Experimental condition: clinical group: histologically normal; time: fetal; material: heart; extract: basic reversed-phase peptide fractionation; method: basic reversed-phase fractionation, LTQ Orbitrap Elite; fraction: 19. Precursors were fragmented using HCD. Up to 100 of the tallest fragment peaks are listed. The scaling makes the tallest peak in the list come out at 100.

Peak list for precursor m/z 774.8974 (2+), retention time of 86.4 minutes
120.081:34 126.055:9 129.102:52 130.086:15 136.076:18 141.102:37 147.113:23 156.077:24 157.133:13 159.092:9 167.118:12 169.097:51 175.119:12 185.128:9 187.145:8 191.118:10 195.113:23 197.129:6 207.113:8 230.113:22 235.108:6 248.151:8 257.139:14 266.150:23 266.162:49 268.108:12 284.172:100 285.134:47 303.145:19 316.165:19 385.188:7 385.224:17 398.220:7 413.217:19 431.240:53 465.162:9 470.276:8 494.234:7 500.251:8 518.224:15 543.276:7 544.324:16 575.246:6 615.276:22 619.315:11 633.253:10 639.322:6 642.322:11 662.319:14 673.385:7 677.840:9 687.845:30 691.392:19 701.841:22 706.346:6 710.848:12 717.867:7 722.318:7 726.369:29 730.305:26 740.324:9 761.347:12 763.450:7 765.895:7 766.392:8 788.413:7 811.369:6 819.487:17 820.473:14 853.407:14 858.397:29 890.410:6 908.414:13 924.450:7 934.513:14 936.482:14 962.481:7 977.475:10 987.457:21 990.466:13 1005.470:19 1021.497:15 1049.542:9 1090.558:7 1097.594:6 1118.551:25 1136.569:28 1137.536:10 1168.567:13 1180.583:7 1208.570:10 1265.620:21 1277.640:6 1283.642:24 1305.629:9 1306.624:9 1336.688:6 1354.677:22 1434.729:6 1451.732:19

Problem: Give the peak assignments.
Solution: 147.11 = y1 +K | 284.17 = y2 +H | 431.24 = y3 +F | 544.32 = y4 +I | 691.39 = y5 +F | 819.49 = y6 +K | 934.51 = y7 +D | 1049.54 = y8 +D | 1136.57 = y9 +S | 1283.64 = y10 +F | 642.32 = y10^2 | 1354.68 = y11 +A | 677.84 = y11^2 | 1451.73 = y12 +P | 726.37 = y12^2 | 195.11 = b2 +PP | 266.15 = b3 +A | 413.22 = b4 +F | 500.25 = b5 +S | 615.28 = b6 +D | 730.31 = b7 +D | 858.40 = b8 +K | 1005.47 = b9 +F | 1118.55 = b10 +I | 1265.62 = b11 +F | 701.84 = b12^2 +H | 129.10 = y1-H2O | 130.09 = y1-NH3 | 266.16 = y2-H2O | 987.46 = b9-H2O | 494.23 = b9-H2O^2 | 167.12 = a2 | 385.22 = a4 | 977.48 = a9 | 1090.56 = a10 | 765.90 = precursor-H2O^2 | 141.10 = PA-CO internal | 169.10 = PA internal | 207.11 = FS-CO internal | 235.11 = FS internal | 257.14 = FH-CO internal | 285.13 = FH internal | 316.17 = PAF internal | 398.22 = IFH internal | 465.16 = FSDD internal | 518.22 = PAFSD internal | 633.25 = PAFSDD internal | 120.08 = Imm-F | 766.39 = precursor-H2O^2 iso1

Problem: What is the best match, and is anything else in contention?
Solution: PPAFSDDKFIFHK 99%